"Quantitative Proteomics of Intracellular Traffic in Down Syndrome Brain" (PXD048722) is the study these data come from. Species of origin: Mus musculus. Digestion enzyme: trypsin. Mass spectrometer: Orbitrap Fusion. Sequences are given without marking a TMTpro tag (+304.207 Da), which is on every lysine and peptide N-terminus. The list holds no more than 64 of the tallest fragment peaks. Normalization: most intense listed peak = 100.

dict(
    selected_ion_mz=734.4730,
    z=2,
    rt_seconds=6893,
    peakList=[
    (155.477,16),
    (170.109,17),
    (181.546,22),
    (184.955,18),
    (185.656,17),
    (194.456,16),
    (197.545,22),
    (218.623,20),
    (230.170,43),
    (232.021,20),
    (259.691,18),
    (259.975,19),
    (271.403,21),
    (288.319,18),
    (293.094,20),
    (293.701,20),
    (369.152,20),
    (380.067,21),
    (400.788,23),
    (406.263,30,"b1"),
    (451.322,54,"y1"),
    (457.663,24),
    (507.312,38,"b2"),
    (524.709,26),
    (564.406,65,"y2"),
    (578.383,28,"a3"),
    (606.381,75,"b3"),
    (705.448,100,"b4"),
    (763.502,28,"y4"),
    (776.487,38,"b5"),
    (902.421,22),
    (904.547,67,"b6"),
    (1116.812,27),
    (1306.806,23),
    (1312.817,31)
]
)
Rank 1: TTVVAQLK
Confidence: secure, 99%
Modified residues: only the fixed ones
Formula: C54[13C]14H120N12[15N]4O18
Calculated monoisotopic mass: 1466.9318 Da
Error: -0.2 ppm
Matched intensity: 49%
Bond coverage: 7 of 7
Taxon: Mus musculus
Stretches of unproven order: none